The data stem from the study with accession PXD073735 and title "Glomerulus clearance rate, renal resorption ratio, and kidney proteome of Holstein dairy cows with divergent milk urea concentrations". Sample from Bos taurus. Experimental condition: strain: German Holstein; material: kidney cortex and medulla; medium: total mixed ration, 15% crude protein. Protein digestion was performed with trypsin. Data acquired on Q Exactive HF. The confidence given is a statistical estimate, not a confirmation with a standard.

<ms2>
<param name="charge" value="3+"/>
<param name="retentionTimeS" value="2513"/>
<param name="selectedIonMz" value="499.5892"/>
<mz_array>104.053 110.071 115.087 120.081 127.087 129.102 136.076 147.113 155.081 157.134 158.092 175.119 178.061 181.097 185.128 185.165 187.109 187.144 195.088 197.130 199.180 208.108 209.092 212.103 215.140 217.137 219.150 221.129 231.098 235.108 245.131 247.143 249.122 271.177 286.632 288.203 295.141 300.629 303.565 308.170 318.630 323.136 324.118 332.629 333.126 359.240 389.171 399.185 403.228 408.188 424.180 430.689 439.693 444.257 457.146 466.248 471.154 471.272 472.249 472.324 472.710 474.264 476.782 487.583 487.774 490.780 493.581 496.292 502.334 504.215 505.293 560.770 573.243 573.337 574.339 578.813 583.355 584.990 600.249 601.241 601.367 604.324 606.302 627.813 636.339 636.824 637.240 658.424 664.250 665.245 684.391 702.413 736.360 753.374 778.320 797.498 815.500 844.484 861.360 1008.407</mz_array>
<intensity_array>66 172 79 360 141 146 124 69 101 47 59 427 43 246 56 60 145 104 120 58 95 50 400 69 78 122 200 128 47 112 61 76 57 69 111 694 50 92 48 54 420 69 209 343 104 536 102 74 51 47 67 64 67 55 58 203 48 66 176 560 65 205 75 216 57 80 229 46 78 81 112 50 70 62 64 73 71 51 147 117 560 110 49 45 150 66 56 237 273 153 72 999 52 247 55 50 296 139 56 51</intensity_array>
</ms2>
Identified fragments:
  702.413 y(6)
  288.203 y(2)
  472.324 y(4)
  601.367 y(5)
  359.240 y(3)
  175.119 y(1)
  209.092 b(2)-NH3
  332.629 b(6)-H2O^2
  815.500 y(7)
  664.250 b(6)-H2O
  493.581 precursor-H2O^3
  324.118 b(3)-NH3
  110.071 imm(H)
  195.088 internal GH
  505.293 y(9)^2
  187.144 internal LT-CO
  389.171 b(7)-H2O^2
  504.215 b(9)-H2O^2
  215.140 internal LT
  476.782 y(8)^2
  578.813 y(10)^2
  583.355 y(5)-H2O
  323.136 b(3)-H2O
  271.177 y(2)-NH3
  424.180 b(4)-CH4SO
  439.693 b(8)-H2O^2
  104.053 imm(M)
  158.092 y(1)-NH3
  197.130 internal LT-H2O
  185.128 internal LA
  778.320 b(7)-NH3
  308.170 internal GHL
  1008.407 b(9)-NH3
  208.108 b(2)-H2O
  471.154 b(4)-NH3
  157.134 internal LA-CO
  231.098 internal TE
  496.292 y(9)-H2O^2
  627.813 y(11)-NH3^2
Candidate peptides:
#1 QPDM(+15.99)GHLTELALR (0.99)
PTMs: oxidation on M4
Chemical formula: C63H105N19O21S
Mass error: +0.3 ppm
Backbone bonds with an ion: 10 of 12
From protein: VPS35 endosomal protein-sorting factor-like (VPS35L, A0ABI0NJF3)
Taxon: Bos taurus
Stretches of unproven order: Q1-D3